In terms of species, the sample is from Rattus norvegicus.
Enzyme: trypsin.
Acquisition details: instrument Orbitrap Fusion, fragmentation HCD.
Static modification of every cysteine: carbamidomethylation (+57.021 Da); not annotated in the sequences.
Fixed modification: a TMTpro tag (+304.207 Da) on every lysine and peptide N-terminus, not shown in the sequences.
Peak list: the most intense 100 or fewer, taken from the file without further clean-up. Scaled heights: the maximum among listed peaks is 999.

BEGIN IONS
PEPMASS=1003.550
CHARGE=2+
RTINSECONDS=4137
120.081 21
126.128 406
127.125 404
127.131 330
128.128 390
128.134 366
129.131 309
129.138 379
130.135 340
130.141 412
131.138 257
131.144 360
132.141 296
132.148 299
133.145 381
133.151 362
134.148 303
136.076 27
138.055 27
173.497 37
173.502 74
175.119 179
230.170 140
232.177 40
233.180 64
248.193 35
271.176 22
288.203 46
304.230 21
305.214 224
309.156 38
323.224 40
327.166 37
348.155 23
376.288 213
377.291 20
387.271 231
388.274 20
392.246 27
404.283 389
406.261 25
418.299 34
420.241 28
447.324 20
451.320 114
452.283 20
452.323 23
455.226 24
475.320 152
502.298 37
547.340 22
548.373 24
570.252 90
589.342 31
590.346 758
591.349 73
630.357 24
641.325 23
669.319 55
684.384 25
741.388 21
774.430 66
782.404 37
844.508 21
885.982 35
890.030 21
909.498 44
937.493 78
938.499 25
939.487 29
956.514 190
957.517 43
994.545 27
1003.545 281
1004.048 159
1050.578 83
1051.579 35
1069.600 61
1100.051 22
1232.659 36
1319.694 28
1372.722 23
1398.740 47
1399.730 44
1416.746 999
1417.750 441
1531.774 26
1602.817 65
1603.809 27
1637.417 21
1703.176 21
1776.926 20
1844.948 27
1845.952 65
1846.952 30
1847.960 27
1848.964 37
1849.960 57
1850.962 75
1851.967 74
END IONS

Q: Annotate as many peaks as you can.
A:
175.12 y1 +R
288.20 y2 +L
387.27 y3 +V
502.30 y4 +D
630.36 y5 +Q
956.51 y8 +PTQ
1069.60 y9 +L
1232.66 y10 +Y
1319.69 y11 +S
1416.75 y12 +P
1531.77 y13 +D
1602.82 y14 +A
404.28 b1 +V
475.32 b2 +A
590.35 b3 +D
774.43 b5 +PS
937.49 b6 +Y
1050.58 b7 +L
271.18 y2-NH3
741.39 y6-NH3
939.49 y8-NH3
1398.74 y12-H2O
376.29 a1
447.32 a2
909.50 a6
994.55 p-H2O^2
1003.55 p^2
309.16 int(PTQ-H2O)
327.17 int(PTQ)
348.16 int(PSY)
455.23 int(PTQQ)
570.25 int(PTQQD)
669.32 int(PTQQDV)
136.08 imm Y
305.21 whole tag
126.13 reporter
127.13 reporter
127.13 reporter
128.13 reporter
128.13 reporter
129.13 reporter
129.14 reporter
130.14 reporter
130.14 reporter
131.14 reporter
131.14 reporter
132.14 reporter
132.15 reporter
133.15 reporter
133.15 reporter
134.15 reporter
377.29 a1 13C
388.27 y3 13C
591.35 b3 13C
938.50 b6 13C
957.52 y8 13C
1004.05 p^2 13C
1051.58 b7 13C
1417.75 y12 13C
1603.81 y14 13C

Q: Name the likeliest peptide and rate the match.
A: VADPSYLPTQQDVLR, 0.99